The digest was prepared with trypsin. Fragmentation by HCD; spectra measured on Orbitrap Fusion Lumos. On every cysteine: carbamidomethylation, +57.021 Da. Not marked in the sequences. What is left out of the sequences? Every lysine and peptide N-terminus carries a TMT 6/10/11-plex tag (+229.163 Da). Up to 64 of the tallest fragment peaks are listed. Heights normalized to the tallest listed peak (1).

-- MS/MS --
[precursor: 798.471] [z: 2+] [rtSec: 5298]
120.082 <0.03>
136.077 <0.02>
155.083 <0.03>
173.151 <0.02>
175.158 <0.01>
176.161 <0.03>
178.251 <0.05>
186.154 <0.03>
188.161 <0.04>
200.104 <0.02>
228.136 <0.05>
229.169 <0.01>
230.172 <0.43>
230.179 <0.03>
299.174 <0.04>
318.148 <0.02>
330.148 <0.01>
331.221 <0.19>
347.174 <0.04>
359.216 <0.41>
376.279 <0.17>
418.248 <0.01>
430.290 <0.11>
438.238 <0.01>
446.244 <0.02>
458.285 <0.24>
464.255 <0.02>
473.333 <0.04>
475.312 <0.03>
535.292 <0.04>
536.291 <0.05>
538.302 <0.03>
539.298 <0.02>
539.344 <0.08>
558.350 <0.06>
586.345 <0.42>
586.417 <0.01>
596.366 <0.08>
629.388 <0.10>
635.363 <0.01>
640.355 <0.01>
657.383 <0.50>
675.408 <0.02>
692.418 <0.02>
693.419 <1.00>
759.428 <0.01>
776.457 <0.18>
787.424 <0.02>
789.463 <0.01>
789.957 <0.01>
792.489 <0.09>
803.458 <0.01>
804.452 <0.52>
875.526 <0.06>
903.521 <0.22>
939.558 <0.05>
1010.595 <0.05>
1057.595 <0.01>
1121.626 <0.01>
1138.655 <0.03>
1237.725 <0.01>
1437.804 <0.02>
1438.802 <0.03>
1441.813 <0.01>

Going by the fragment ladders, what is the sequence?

Given a precursor m/z of 798.471 and a charge of 2+, the neutral mass equals 1594.927 Da.

y series, reading in from the C-terminus, initial value water plus a proton (19.018):
y1 376.279: +357.261 = K(+229.16)
y2 539.344: +163.065 = Y
y3 596.366: +57.022 = G
y4 693.419: +97.053 = P
y5 792.489: +99.070 = V
y6 939.558: +147.069 = F
y7 1010.595: +71.037 = A
y8 1138.655: +128.060 = Q
y9 1237.725: +99.070 = V
From the last y ion up to MH+: 358.21 = E with the terminal +229.16

b series, reading in from the N-terminus, initial value a proton (1.007):
b1 359.216: +358.209 = E with the terminal +229.16
b2 458.285: +99.069 = V
b3 586.345: +128.060 = Q
b4 657.383: +71.038 = A
b5 804.452: +147.069 = F
b6 903.521: +99.069 = V
b8 1057.595: +154.074 = perhaps G + P (order unknown)
From the final b ion to the whole peptide (MH+ minus water): 520.33 = perhaps K(+229.16) + Y (order unknown)

EVQAFVPGYK matches; calculated mass 1594.912 Da.

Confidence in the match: 0.99
Fragment matches: 376.279 (y1), 539.344 (y2), 596.366 (y3), 693.419 (y4), 792.489 (y5), 939.558 (y6), 1010.595 (y7), 1138.655 (y8), 1237.725 (y9), 359.216 (b1), 458.285 (b2), 586.345 (b3), 657.383 (b4), 804.452 (b5), 903.521 (b6), 1057.595 (b8), 675.408 (y4-H2O), 1121.626 (y8-NH3), 640.355 (b4-NH3), 787.424 (b5-NH3), 331.221 (a1), 430.290 (a2), 558.350 (a3), 629.388 (a4), 776.457 (a5), 875.526 (a6), 789.463 (parent-H2O²⁺), 789.957 (parent-NH3²⁺), 155.083 (int PG), 200.104 (int QA), 228.136 (int VQ), 299.174 (int VQA), 318.148 (int PGY), 347.174 (int QAF), 446.244 (int VQAF), 120.082 (immonium F), 136.077 (immonium Y), 230.172 (cleaved tag)